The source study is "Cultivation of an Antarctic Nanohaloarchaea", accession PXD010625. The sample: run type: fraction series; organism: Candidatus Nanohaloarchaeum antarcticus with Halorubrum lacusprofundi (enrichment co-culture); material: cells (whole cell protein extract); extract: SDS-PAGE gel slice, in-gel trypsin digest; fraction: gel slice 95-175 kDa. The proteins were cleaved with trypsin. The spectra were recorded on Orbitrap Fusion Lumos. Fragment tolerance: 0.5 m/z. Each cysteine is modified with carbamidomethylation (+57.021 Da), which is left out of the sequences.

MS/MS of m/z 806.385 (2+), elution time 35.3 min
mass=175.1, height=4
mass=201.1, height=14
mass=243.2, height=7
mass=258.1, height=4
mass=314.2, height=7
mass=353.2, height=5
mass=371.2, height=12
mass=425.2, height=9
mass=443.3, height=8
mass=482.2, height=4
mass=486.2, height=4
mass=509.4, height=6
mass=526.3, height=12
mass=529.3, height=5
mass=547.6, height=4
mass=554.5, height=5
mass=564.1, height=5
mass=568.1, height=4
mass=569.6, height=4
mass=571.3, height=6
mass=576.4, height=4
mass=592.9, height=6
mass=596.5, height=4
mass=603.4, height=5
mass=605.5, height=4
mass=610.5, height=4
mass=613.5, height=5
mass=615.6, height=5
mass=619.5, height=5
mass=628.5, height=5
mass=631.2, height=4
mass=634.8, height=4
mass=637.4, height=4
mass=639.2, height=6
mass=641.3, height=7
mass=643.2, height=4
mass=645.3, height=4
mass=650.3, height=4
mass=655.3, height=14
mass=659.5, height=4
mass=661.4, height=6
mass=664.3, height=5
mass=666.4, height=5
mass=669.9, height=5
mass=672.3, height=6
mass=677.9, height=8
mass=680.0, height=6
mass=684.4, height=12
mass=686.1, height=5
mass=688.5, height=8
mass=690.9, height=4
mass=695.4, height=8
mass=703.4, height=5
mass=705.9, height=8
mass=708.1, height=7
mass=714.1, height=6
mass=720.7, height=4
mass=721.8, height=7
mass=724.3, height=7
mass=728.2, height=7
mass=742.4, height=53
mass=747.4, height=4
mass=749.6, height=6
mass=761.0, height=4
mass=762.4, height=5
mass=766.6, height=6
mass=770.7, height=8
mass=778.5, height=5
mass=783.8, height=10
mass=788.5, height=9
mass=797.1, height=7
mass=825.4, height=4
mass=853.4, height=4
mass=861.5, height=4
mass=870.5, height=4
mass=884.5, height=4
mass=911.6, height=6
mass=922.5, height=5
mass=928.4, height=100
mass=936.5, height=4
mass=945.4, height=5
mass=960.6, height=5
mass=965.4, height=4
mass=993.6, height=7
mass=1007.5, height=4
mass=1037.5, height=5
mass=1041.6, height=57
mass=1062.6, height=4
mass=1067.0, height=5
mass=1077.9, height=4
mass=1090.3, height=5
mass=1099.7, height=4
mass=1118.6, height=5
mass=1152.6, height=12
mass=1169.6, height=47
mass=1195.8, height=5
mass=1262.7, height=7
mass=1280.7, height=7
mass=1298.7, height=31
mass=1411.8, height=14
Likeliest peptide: AELEQLWSETSYR (confidence 0.99)
Formula: C71H106N18O25
Calculated monoisotopic mass: 1610.7577 Da
Cleavages seen: 10 of 12
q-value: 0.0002
Neutral mass: 1610.755 Da
Fragment assignments: 175.1 [y1+], 526.3 [y4+], 655.3 [y5+], 742.4 [y6+], 928.4 [y7+], 1041.6 [y8+], 1169.6 [y9+], 1298.7 [y10+], 1411.8 [y11+], 770.7 [y12++], 201.1 [b2+], 314.2 [b3+], 443.3 [b4+], 571.3 [b5+], 684.4 [b6+], 870.5 [b7+], 637.4 [y5-H2O+], 1152.6 [y9-NH3+], 666.4 [b6-H2O+], 853.4 [b7-NH3+], 425.2 [y3+ or b4-H2O+]